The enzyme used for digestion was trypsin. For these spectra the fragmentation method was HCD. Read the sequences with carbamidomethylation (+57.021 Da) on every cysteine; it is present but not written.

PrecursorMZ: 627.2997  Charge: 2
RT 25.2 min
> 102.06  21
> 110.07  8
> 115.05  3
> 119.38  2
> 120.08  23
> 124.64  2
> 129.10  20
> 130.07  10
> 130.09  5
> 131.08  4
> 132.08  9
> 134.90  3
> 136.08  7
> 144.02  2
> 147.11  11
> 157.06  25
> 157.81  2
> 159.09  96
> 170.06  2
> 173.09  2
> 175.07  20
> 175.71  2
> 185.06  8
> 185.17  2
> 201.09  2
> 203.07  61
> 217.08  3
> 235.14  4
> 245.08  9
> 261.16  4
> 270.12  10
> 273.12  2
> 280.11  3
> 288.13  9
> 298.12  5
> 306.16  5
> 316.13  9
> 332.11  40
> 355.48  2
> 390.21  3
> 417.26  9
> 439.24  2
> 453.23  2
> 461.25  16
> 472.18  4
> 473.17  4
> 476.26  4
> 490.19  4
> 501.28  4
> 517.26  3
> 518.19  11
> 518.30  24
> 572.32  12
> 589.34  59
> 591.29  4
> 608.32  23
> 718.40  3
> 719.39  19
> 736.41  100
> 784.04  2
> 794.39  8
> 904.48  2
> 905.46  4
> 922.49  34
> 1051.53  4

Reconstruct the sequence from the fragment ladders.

A neutral mass of 1252.585 Da follows from the precursor at m/z 627.2997 with charge 2+.

The y-ion series, read from the C-terminus, with a start of 19.018 (water plus a proton):
y1 147.11: +128.09 = K
y2 261.16: +114.05 = N
y3 417.26: +156.10 = R
y4 518.30: +101.04 = T
y5 589.34: +71.04 = A
y6 736.41: +147.07 = F
y7 922.49: +186.08 = W
y8 1051.53: +129.04 = E
Spacing between the final y ion and MH+: 202.06 = a mass that would fit A + M, or D + S

Start at 1.007 (a proton) and follow the b series from the N-terminus:
b2 203.07: +202.06 = a mass that would fit A + M, or D + S
b3 332.11: +129.04 = E
b4 518.19: +186.08 = W

Putting the steps together: (202.06 Da)EWFATRNK. This is not a full sequence.

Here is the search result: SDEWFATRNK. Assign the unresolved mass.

SD accounts for the 202.06 gap (calc. 202.059).
The peptide's calculated mass is 1252.584 Da.

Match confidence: 0.99
Fragment assignments: 102.06: imm E | 120.08: imm F | 129.10: y1-H2O | 130.09: y1-NH3 | 147.11: y1 | 159.09: imm W | 173.09: internal AT | 175.07: a2 | 185.06: b2-H2O | 203.07: b2 | 217.08: internal DE-CO | 245.08: internal DE | 261.16: y2 | 288.13: internal EW-CO | 298.12: internal EW-H2O | 316.13: internal EW | 332.11: b3 | 417.26: y3 | 453.23: y7-NH3++ | 476.26: internal FATR | 490.19: a4 | 501.28: y4-NH3 | 517.26: y8-H2O++ | 518.19: b4 | 518.30: y4 | 572.32: y5-NH3 | 589.34: y5 | 718.40: y6-H2O | 719.39: y6-NH3 | 736.41: y6 | 904.48: y7-H2O | 905.46: y7-NH3 | 922.49: y7 | 1051.53: y8